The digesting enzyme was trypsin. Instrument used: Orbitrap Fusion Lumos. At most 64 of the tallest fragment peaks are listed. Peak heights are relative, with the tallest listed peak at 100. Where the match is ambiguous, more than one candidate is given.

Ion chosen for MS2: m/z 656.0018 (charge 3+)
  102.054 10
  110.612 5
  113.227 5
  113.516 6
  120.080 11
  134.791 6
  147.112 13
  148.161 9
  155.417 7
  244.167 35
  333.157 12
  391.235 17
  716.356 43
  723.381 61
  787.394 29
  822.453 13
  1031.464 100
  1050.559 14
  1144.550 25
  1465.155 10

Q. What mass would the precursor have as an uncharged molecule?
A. The calculation (m/z − 1.00728) × 3 returns 1964.984 Da.

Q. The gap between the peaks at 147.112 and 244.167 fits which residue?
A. The gap is 97.055, which matches proline (P), residue mass 97.053.

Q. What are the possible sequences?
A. ERITSEAEDLVANFFPK (0.99)

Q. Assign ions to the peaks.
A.
| m/z | ion |
|---|---|
| 102.054 | a1 |
| 120.080 | imm. F |
| 147.112 | y1 |
| 244.167 | y2 |
| 333.157 | ANF internal |
| 391.235 | y3 |
| 716.356 | b6 |
| 723.381 | y6 |
| 787.394 | b7 |
| 822.453 | y7 |
| 1031.464 | b9 |
| 1050.559 | y9 |
| 1144.550 | b10 |

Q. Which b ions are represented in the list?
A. b6, b7, b9 and b10.

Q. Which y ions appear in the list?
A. y1, y2, y3, y6, y7 and y9.